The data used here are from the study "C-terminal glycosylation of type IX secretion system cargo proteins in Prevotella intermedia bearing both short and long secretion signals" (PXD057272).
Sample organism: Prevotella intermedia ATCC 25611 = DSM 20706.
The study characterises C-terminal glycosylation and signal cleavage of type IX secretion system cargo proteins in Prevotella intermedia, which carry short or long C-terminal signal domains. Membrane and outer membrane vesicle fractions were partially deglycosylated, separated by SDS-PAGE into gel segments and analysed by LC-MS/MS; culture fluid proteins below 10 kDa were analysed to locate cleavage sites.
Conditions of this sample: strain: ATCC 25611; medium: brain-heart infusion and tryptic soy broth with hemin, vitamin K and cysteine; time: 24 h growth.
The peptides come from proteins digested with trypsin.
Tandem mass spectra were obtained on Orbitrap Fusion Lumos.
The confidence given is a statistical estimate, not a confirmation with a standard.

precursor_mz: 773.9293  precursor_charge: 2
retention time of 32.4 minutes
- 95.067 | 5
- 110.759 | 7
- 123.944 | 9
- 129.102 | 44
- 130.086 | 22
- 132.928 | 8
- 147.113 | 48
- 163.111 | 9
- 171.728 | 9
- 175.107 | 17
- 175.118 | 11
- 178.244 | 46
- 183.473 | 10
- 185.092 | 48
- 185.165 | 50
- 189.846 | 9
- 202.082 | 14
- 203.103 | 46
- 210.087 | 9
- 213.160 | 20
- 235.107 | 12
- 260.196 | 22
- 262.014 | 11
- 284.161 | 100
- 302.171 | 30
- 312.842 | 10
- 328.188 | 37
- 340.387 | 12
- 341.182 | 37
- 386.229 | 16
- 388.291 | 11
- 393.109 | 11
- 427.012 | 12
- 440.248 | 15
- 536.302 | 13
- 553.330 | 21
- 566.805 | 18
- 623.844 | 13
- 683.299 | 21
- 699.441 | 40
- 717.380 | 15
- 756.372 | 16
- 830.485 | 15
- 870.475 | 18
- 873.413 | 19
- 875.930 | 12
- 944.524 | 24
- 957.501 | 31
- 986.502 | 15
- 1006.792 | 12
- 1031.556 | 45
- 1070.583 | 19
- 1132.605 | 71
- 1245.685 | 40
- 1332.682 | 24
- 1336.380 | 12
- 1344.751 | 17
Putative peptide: TTVLTSNMPDKVLK - very strong, 99%
Mods: none | Elemental formula: C67H119N17O22S | Calculated mass: 1545.8436 Da | Mass error: +0.3 ppm | Share of listed intensity explained: 63% | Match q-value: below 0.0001 | Order taken from the database: P9-V12
Peaks accounted for:
- 95.067 | 5 [?]
- 110.759 | 7 [?]
- 123.944 | 9 [?]
- 129.102 | 44 [y1-H2O]
- 130.086 | 22 [y1-NH3]
- 132.928 | 8 [?]
- 147.113 | 48 [y1]
- 163.111 | 9 [?]
- 171.728 | 9 [?]
- 175.107 | 17 [a2]
- 175.118 | 11 [?]
- 178.244 | 46 [?]
- 183.473 | 10 [?]
- 185.092 | 48 [b2-H2O]
- 185.165 | 50 [internal VL-CO]
- 189.846 | 9 [?]
- 202.082 | 14 [internal SN]
- 203.103 | 46 [b2]
- 210.087 | 9 [?]
- 213.160 | 20 [internal VL]
- 235.107 | 12 [?]
- 260.196 | 22 [y2]
- 262.014 | 11 [?]
- 284.161 | 100 [b3-H2O]
- 302.171 | 30 [b3]
- 312.842 | 10 [?]
- 328.188 | 37 [?]
- 340.387 | 12 [?]
- 341.182 | 37 [internal PDK]
- 386.229 | 16 [?]
- 388.291 | 11 [?]
- 393.109 | 11 [?]
- 427.012 | 12 [?]
- 440.248 | 15 [internal PDKV]
- 536.302 | 13 [?]
- 553.330 | 21 [internal PDKVL]
- 566.805 | 18 [y10++]
- 623.844 | 13 [?]
- 683.299 | 21 [?]
- 699.441 | 40 [y6]
- 717.380 | 15 [b7]
- 756.372 | 16 [?]
- 830.485 | 15 [y7]
- 870.475 | 18 [?]
- 873.413 | 19 [?]
- 875.930 | 12 [?]
- 944.524 | 24 [y8]
- 957.501 | 31 [?]
- 986.502 | 15 [?]
- 1006.792 | 12 [?]
- 1031.556 | 45 [y9]
- 1070.583 | 19 [?]
- 1132.605 | 71 [y10]
- 1245.685 | 40 [y11]
- 1332.682 | 24 [?]
- 1336.380 | 12 [?]
- 1344.751 | 17 [y12]